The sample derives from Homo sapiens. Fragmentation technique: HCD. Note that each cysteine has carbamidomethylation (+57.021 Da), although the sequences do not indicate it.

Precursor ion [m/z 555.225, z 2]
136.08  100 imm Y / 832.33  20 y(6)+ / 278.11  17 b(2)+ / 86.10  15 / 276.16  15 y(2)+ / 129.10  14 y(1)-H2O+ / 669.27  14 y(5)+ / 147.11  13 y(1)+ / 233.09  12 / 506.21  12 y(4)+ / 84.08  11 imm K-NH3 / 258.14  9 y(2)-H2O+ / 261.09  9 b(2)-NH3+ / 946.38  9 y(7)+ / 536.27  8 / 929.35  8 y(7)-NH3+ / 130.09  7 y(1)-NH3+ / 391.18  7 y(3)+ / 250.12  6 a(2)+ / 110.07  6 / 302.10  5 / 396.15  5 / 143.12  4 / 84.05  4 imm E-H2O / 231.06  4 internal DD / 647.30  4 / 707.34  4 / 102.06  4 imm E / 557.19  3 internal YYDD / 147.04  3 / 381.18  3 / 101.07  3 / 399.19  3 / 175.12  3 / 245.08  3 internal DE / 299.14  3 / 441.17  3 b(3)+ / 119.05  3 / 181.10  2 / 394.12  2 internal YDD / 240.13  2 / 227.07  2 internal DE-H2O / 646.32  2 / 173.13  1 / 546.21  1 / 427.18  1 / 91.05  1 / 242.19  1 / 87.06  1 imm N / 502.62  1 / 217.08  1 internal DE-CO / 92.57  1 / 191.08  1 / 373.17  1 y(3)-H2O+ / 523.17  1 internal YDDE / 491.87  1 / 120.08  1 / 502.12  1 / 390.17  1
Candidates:
  YNYYDDEK, 99%
Calculated mass: 1108.4349 Da | Matched intensity: 74% | Source protein: Serpin H1 (SERPINH1, P50454) | Organism: Homo sapiens | Measured neutral mass: 1108.435 Da | Order taken from the database: none